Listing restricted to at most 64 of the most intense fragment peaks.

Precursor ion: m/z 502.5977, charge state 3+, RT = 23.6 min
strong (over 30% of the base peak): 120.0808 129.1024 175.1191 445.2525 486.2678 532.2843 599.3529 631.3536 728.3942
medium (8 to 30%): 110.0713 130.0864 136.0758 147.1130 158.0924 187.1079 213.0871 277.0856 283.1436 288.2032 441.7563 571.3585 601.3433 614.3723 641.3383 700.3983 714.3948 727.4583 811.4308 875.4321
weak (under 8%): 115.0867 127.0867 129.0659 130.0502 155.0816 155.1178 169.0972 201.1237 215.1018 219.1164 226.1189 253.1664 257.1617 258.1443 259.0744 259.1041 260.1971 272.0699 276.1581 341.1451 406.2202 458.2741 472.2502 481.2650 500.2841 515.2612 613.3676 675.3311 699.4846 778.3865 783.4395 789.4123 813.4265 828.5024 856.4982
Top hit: LRSELEM[+15.9949]VSGNVR
Posterior probability: 99%
Alternative assignments: none found
Modifications: oxidation on M7
Chemical formula: C61H108N20O22S
Share of listed intensity explained: 56%
Bonds covered: 7 of 12
Protein match: Target of Myb1 membrane trafficking protein (TOM1, O60784)
Residues: 220-232
Organism: Homo sapiens
Fragment annotation:
127.0867: b2-17^2+
158.0924: y1-17
169.0972: internal-VS-18
175.1191: y1
187.1079: internal-VS
253.1664: b2-17
257.1617: y2-17
259.0744: internal-EM[+15.9949]-18
259.1041: internal-SGN
277.0856: internal-EM[+15.9949]
445.2525: y4
458.2741: a4
481.2650: prec-64^3+
486.2678: b4
515.2612: y5-17
532.2843: y5
571.3585: a5
599.3529: b5
631.3536: y6
700.3983: a6
714.3948: y7-64
728.3942: b6
778.3865: y7
811.4308: b7-64
875.4321: b7

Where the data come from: The biological source of the sample is Homo sapiens. Conditions of this sample: strain: U2OS; material: cells; genotype: TMEM55B wild type-GFP expression (adenovirus); treatment: sodium arsenite; dose: 300 µM; time: 2 h; extract: GFP pull-down, gel band, chymotrypsin digest. How were the spectra acquired? On Orbitrap Fusion Lumos, using HCD.